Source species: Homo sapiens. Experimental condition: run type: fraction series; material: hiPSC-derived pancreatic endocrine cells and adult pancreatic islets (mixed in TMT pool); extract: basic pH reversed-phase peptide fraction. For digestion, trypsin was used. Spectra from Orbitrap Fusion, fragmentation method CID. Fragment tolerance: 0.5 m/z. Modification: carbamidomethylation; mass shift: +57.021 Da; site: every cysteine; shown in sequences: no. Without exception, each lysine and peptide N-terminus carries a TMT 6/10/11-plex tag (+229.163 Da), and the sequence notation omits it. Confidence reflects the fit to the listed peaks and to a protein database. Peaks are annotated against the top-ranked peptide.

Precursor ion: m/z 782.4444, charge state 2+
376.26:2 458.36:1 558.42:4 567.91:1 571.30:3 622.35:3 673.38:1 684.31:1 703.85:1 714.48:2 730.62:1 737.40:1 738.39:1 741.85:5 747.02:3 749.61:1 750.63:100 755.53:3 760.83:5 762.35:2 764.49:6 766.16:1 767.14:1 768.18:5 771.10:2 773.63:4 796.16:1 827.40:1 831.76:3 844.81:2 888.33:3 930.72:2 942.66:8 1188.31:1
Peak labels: 376.26 [y1] | 622.35 [y3] | 714.48 [b4] | 773.63 [parent-H2O(2+)] | 942.66 [b6]
Top hit: LQNELDM[Oxidation]VK (very likely, 90%)
Chemical formula: C62[13C]8H120N14[15N]2O21S | Calculated monoisotopic mass: 1562.8744 Da | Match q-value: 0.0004 | Protein match: DNA ligase 3 (LIG3, P49916) | Location: 741-749 | Precursor neutral mass: 1562.874 Da | Stretches of unproven order: L1-E4, L5-D6, M7-V8